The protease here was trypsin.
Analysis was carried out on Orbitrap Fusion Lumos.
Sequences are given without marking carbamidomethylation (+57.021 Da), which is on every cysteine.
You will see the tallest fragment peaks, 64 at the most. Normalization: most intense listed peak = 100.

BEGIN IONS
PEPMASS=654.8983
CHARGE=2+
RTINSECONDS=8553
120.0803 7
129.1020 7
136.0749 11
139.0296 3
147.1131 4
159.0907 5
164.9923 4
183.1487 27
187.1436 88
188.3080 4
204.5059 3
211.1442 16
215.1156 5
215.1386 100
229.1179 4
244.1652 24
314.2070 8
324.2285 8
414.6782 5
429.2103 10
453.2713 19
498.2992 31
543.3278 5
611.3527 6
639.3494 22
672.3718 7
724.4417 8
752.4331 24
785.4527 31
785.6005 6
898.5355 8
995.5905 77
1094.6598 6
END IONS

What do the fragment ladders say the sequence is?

The uncharged mass of the precursor at m/z 654.8983 (2+) is 1307.782 Da.

Take water plus a proton (19.018) as the start and read the y series from the C-terminus:
y1 147.1131: +128.0953 = K
y2 244.1652: +97.0521 = P
y4 543.3278: +299.1626 = possibly L/I + W (order not shown)
y5 672.3718: +129.0440 = E
y6 785.4527: +113.0809 = L/I
y7 898.5355: +113.0828 = L/I
y8 995.5905: +97.0550 = P
y9 1094.6598: +99.0693 = V
MH+ exceeds the last y ion by 214.13, corresponding to possibly L/I + T (order not shown)

With a proton (1.007) as the starting point, the b ladder from the N-terminus reads:
b2 215.1386: +214.1313 = possibly L/I + T (order not shown)
b3 314.2070: +99.0684 = V

Combined: [gap 214.1313]VPLLE[gap 299.1626]PK. These steps give only the mass of each gap. Mass does not tell L from I, so L stands for either.

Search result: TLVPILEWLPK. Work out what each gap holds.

Gap 214.1313 -> TL (214.132)
Gap 299.1626 -> WL (299.163)
The peptide's calculated mass is 1307.785 Da.

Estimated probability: 0.99
Ions assigned: 215.14 [b(2)], 187.14 [a(2)], 995.59 [y(8)], 785.45 [y(6)], 498.30 [y(8)++], 183.15 [internal PI-CO], 752.43 [internal PILEWL], 244.17 [y(2)], 639.35 [internal PILEW], 453.27 [internal PILE], 211.14 [internal PI], 429.21 [internal LEW], 898.54 [y(7)], 314.21 [b(3)], 324.23 [internal PIL], 129.10 [y(1)-H2O], 672.37 [y(5)], 1094.66 [y(9)], 159.09 [immonium W], 543.33 [y(4)], 147.11 [y(1)]